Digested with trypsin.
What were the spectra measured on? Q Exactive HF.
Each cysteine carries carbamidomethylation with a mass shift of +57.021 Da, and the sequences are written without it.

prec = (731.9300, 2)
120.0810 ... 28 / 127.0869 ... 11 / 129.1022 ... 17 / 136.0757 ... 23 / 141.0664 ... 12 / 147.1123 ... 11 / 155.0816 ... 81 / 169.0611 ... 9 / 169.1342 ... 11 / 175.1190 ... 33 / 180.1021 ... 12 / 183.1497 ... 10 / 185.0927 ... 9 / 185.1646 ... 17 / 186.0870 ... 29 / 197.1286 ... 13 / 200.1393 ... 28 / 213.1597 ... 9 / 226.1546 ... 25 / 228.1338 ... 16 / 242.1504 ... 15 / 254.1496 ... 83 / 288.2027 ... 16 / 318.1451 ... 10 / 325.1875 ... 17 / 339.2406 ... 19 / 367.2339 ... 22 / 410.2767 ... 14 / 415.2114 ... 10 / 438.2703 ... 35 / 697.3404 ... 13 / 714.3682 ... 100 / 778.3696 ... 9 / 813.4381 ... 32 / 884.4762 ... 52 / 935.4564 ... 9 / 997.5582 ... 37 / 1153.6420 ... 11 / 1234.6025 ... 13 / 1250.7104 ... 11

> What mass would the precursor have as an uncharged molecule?
Neutral mass: 1461.845 Da; formula: (m/z − 1.00728) × 2.

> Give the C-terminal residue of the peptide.
R (arginine).

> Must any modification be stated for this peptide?
No, nothing to report.

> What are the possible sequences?
1. VLPGVIAVPQGAWR (near certain, 99%)

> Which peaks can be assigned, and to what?
175.1190,y1
714.3682,y6
813.4381,y7
884.4762,y8
997.5582,y9
1153.6420,y11
1250.7104,y12
213.1597,b2
367.2339,b4
415.2114,y3-NH3
697.3404,y6-NH3
185.1646,a2
339.2406,a4
254.1496,int PGV
325.1875,int VPQ
438.2703,int PGVIA

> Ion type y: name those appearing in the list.
y1, y6, y7, y8, y9, y11 and y12.

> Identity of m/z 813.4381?
m/z 813.4381 is assigned as y7, that is, the last 7 residues (VPQGAWR), charge 1+.

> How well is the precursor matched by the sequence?
Theory gives m/z 731.9301; the error is then -0.1 ppm.

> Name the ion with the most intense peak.
At m/z 714.3682: y6, corresponding to the last 6 residues (PQGAWR), charge 1+.